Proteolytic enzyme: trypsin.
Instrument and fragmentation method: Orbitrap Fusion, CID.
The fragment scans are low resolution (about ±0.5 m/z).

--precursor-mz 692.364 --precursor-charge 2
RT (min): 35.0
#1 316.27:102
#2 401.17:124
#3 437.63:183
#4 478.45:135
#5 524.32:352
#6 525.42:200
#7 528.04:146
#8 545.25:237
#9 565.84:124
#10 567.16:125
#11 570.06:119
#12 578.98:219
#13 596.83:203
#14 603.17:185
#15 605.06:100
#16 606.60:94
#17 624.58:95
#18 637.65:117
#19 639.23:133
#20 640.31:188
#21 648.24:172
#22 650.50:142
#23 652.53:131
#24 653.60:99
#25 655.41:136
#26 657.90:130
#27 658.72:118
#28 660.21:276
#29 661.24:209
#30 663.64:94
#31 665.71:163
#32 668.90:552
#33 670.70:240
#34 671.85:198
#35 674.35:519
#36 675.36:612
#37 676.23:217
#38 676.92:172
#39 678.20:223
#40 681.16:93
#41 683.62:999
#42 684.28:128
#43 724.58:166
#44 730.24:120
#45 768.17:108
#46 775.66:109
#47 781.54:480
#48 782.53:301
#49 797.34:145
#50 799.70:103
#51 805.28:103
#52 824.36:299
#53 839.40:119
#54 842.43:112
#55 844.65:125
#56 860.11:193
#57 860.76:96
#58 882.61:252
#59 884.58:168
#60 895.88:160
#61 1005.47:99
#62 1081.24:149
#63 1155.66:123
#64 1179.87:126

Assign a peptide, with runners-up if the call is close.
VESTSVGSISPGGAK(+8)
Probability: 0.99

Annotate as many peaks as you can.
- 316.27: b3
- 524.32: y6
- 603.17: b6
- 660.21: b7
- 683.62: precursor-H2O²⁺
- 781.54: y9
- 782.53: y9 13C
- 842.43: b9-H2O
- 1155.66: y13

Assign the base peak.
m/z 683.62 = precursor-H2O²⁺; the whole peptide after loss of water.